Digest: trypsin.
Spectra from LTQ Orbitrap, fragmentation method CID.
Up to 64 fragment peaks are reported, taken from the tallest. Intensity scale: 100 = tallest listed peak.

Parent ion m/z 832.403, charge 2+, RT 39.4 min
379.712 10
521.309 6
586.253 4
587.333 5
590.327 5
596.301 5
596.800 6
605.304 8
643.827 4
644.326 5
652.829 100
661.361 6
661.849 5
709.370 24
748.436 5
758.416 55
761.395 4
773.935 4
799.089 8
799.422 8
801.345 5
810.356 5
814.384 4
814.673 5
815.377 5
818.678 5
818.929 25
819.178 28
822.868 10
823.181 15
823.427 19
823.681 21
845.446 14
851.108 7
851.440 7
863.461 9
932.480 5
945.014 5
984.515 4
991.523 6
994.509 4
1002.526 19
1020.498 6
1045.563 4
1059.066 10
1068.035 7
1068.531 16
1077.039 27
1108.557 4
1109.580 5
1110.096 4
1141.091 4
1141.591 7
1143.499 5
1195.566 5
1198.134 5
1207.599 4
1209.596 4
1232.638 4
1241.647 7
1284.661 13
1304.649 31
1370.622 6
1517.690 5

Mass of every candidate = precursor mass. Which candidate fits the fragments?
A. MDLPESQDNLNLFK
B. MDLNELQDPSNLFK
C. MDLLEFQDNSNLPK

Option: A; peptide: MDLPESQDNLNLFK. b and y ions matched in the spectrum: 13 for A, 7 for B and 4 for C.

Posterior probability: 0.99
Peak identities: y4 = 521.309, b5 = 586.253, y11-H2O²⁺ = 643.827, y11-H2O²⁺+i = 644.326, y11²⁺ = 652.829, y12²⁺ = 709.370, y6 = 748.436, b7 = 801.345, y7-H2O = 845.446, y7 = 863.461, y8 = 991.523, b10 = 1143.499, y10 = 1207.599, y11 = 1304.649, b12 = 1370.622, b13 = 1517.690